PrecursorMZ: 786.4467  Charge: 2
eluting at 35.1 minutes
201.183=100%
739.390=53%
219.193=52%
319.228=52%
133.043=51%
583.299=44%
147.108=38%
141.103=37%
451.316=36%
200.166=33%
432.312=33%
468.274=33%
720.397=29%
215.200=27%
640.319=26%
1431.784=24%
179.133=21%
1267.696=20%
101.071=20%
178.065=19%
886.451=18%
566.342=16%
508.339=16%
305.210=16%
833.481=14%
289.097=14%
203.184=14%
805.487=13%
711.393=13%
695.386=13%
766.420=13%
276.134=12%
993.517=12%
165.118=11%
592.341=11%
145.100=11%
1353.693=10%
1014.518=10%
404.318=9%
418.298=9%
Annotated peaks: 101.071 [Q immonium], 133.043 [C(cam) immonium], 305.210 [whole tag], 418.298 [b1], 451.316 [y1], 508.339 [y2], 592.341 [b2], 720.397 [b3], 805.487 [a4], 833.481 [b4], 993.517 [b5]
Candidates:
1) [+304.2054]-LC[+71.0371]QLC[+57.0215]AGK[+304.2054] 40%

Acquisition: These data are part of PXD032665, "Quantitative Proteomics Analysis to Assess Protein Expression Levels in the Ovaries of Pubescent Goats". Sampled organism(s): Capra hircus. Experimental condition: strain: Anhui white goat; material: ovary; itraq mix: prepubertal and pubertal ovaries. Enzyme: trypsin. Acquired on Q Exactive HF.